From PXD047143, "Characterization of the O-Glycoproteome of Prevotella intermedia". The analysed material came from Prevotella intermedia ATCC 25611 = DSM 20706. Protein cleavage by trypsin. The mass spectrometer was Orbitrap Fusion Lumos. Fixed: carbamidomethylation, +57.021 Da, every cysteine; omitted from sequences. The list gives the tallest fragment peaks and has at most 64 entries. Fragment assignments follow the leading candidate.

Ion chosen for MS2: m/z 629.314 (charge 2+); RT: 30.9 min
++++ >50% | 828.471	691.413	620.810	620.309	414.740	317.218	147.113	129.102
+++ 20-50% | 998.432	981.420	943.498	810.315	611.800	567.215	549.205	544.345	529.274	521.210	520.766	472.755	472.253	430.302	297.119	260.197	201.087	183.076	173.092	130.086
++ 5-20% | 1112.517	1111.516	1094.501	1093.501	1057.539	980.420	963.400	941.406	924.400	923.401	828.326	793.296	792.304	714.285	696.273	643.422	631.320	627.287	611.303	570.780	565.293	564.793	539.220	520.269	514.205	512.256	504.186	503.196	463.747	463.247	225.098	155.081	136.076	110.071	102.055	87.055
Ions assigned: 147.113 -> y1; 260.197 -> y2; 317.218 -> y3; 430.302 -> y4; 544.345 -> y5; 691.413 -> y6; 828.471 -> y7; 414.740 -> y7^2; 943.498 -> y8; 472.253 -> y8^2; 1057.539 -> y9; 529.274 -> y9^2; 564.793 -> y10^2; 201.087 -> b2; 567.215 -> b5; 714.285 -> b6; 828.326 -> b7; 941.406 -> b8; 998.432 -> b9; 1111.516 -> b10; 129.102 -> y1-H2O; 130.086 -> y1-NH3; 520.766 -> y9-NH3^2; 183.076 -> b2-H2O; 297.119 -> b3-H2O; 549.205 -> b5-H2O; 696.273 -> b6-H2O; 810.315 -> b7-H2O; 923.401 -> b8-H2O; 980.420 -> b9-H2O; 1093.501 -> b10-H2O; 102.055 -> a1; 173.092 -> a2; 539.220 -> a5; 620.309 -> precursor-H2O^2; 514.205 -> int(NN(+0.98)HF); 87.055 -> immonium N; 110.071 -> immonium H; 565.293 -> y10^2 iso1; 620.810 -> precursor-H2O^2 iso1; 924.400 -> b8-H2O iso1; 1094.501 -> b10-H2O iso1; 1112.517 -> b10 iso1
Match: EANN(+0.98)HFNIGLK (99%)
Formula: C55H84N16O18 | Monoisotopic mass: 1256.6150 Da | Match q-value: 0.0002 | Neutral mass: 1256.613 Da